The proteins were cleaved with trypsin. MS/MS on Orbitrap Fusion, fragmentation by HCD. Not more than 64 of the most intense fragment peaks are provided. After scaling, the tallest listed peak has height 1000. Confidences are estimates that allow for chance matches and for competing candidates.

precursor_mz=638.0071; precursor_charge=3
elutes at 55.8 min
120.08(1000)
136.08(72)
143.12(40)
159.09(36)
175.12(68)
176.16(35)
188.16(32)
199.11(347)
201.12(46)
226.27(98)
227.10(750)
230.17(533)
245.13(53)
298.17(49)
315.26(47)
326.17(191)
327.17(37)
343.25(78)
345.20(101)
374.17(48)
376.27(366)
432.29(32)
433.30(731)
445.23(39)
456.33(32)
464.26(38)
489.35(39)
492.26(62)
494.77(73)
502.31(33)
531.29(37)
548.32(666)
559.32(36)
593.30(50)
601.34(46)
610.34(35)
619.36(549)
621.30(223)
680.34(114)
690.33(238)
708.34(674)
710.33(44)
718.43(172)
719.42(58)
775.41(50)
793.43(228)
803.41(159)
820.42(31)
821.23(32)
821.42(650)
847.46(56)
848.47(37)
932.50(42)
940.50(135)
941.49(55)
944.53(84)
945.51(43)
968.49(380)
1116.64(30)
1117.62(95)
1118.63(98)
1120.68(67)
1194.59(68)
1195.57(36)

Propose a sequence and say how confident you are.
[+229.1629]-DFESLFPEVAN[+0.9840]GK[+229.1629]
Probability correct: 0.99

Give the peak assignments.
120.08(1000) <imm. F>
136.08(72) <unknown>
143.12(40) <unknown>
159.09(36) <unknown>
175.12(68) <unknown>
176.16(35) <unknown>
188.16(32) <unknown>
199.11(347) <int(PE-CO)>
201.12(46) <int(SL)>
226.27(98) <unknown>
227.10(750) <int(PE)>
230.17(533) <whole tag>
245.13(53) <int(FP)>
298.17(49) <unknown>
315.26(47) <unknown>
326.17(191) <int(PEV)>
327.17(37) <unknown>
343.25(78) <unknown>
345.20(101) <b1>
374.17(48) <int(FPE)>
376.27(366) <y1>
432.29(32) <unknown>
433.30(731) <y2>
445.23(39) <unknown>
456.33(32) <unknown>
464.26(38) <unknown>
489.35(39) <unknown>
492.26(62) <b2>
494.77(73) <unknown>
502.31(33) <unknown>
531.29(37) <y3-NH3>
548.32(666) <y3>
559.32(36) <unknown>
593.30(50) <unknown>
601.34(46) <unknown>
610.34(35) <unknown>
619.36(549) <y4>
621.30(223) <b3>
680.34(114) <a4>
690.33(238) <b4-H2O>
708.34(674) <b4>
710.33(44) <unknown>
718.43(172) <y5>
719.42(58) <unknown>
775.41(50) <y12-H2O²⁺>
793.43(228) <a5>
803.41(159) <b5-H2O>
820.42(31) <unknown>
821.23(32) <unknown>
821.42(650) <b5>
847.46(56) <unknown>
848.47(37) <unknown>
932.50(42) <unknown>
940.50(135) <a6>
941.49(55) <unknown>
944.53(84) <y7>
945.51(43) <unknown>
968.49(380) <b6>
1116.64(30) <unknown>
1117.62(95) <unknown>
1118.63(98) <unknown>
1120.68(67) <unknown>
1194.59(68) <b8>
1195.57(36) <unknown>

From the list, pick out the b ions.
b1, b2, b3, b4, b5, b6 and b8.

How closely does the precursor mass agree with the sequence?
-1.9 ppm, based on a calculated m/z of 638.0083.

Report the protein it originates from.
Cobalamin trafficking protein CblD (MMADHC, Q9H3L0), residues 160 to 172.

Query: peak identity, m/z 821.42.
m/z 821.42 = b5; the first 5 residues (DFESL), charge 1+.